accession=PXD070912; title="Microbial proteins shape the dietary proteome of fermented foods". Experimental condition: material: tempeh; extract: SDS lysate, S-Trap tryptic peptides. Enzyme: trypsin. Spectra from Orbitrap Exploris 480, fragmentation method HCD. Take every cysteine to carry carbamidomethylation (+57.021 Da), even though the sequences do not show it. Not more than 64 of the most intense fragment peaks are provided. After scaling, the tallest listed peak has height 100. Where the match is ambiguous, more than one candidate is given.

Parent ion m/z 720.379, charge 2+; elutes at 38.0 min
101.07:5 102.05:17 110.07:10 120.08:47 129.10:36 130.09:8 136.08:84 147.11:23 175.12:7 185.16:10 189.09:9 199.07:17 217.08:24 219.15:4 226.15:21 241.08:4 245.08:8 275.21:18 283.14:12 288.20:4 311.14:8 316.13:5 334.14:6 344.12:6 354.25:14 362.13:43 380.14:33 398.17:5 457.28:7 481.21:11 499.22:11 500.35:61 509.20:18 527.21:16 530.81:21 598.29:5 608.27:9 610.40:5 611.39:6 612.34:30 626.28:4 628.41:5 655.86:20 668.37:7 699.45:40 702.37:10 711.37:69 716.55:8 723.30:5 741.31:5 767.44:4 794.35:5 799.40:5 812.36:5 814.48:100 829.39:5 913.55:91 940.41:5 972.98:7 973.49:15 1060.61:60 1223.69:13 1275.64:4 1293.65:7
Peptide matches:
#1 ESYFVDAQPKKK - near certain
Modifications: none | Calculated monoisotopic mass: 1438.7456 Da | Bonds covered: 10 of 11 | Precursor neutral mass: 1438.743 Da | Residues whose order the peaks leave open: P9-K10
Ion assignments: 101.07 = immonium Q, 102.05 = a1+, 120.08 = immonium F, 129.10 = y1-H2O+, 130.09 = y1-NH3+, 136.08 = immonium Y, 147.11 = y1+, 189.09 = a2+, 199.07 = b2-H2O+, 217.08 = b2+, 226.15 = internal PK, 275.21 = y2+, 283.14 = internal YF-CO, 311.14 = internal YF, 354.25 = internal PKK, 362.13 = b3-H2O+, 380.14 = b3+, 398.17 = internal SYF, 457.28 = y8++, 499.22 = a4+, 500.35 = y4+, 509.20 = b4-H2O+, 527.21 = b4+, 530.81 = y9++, 598.29 = a5+, 608.27 = b5-H2O+, 611.39 = y5-NH3+, 612.34 = y10++, 626.28 = b5+, 628.41 = y5+, 655.86 = y11++, 699.45 = y6+, 711.37 = p-H2O++, 723.30 = b6-H2O+, 741.31 = b6+, 794.35 = b7-H2O+, 812.36 = b7+, 814.48 = y7+, 913.55 = y8+, 940.41 = b8+, 1060.61 = y9+, 1223.69 = y10+, 1275.64 = b11-H2O+, 1293.65 = b11+